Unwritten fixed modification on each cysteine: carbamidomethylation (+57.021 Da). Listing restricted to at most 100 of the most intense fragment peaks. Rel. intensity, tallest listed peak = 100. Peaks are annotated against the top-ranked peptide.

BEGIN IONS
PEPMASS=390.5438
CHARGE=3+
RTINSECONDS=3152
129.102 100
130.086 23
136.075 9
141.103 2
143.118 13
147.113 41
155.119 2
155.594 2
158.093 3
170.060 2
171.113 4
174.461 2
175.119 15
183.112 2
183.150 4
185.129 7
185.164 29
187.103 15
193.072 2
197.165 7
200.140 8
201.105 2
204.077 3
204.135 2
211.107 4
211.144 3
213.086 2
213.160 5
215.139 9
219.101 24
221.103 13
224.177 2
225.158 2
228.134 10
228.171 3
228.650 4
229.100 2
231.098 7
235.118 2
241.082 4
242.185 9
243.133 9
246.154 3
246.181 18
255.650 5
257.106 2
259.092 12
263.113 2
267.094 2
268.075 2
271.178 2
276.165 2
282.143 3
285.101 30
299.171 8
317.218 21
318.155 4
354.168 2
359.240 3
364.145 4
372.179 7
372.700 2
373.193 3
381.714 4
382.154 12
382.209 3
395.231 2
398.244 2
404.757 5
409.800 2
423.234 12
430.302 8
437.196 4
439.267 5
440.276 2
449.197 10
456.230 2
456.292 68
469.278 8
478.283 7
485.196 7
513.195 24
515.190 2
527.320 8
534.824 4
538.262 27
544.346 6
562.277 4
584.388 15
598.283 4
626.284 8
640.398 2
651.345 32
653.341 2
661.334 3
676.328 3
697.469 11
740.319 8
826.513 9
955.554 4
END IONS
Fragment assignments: 147.113 y1 +K | 246.181 y2 +V | 317.218 y3 +A | 430.302 y4 +I | 544.346 y5 +N | 285.101 b2 +M(+15.99)H | 382.154 b3 +P | 513.195 b4 +M | 626.284 b5 +L | 740.319 b6 +N | 129.102 y1-H2O | 130.086 y1-NH3 | 228.171 y2-H2O | 527.320 y5-NH3 | 640.398 y6-NH3 | 221.103 b2-CH4SO | 267.094 b2-H2O | 318.155 b3-CH4SO | 364.145 b3-H2O | 449.197 b4-CH4SO | 562.277 b5-CH4SO | 676.328 b6-CH4SO | 485.196 a4 | 598.283 a5 | 299.171 internal-NIA | 456.230 internal-PMLN
Sequence: M(+15.99)HPMLNIAVK
Estimated confidence: almost certain
Modified residues: oxidation on M1 | Formula: C51H88N14O13S2 | Monoisotopic mass: 1168.6097 Da | Mass error: -0.1 ppm | Share of listed intensity explained: 42% | From protein: Inositol-1-monophosphatase (suhB, Q1LPG2) | Species: Cupriavidus metallidurans | Measured neutral mass: 1168.610 Da | Order not fixed by the main ion series: M1-H2
Likely also present: VIEELKPLAR (3+), giving 175.119 y1 | 213.160 b2 | 246.154 y2 | 359.240 y3 | 456.292 y4 | 584.388 y5 | 697.469 y6 | 826.513 y7 | 955.554 y8

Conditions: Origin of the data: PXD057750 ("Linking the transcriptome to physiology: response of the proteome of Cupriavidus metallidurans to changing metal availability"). In terms of species, the sample is from Cupriavidus metallidurans CH34. Ultrasonication, ultracentrifugation into soluble and membrane fractions, SP3 digestion with trypsin/Lys-C, C18 cleanup; 180 min nanoLC gradient, Orbitrap Exploris 480 with FAIMS, label-free. Sample details: medium: Tris-buffered mineral salt medium with sodium gluconate. Peptides were generated by digestion with trypsin. MS/MS on Orbitrap Exploris 480, fragmentation by HCD.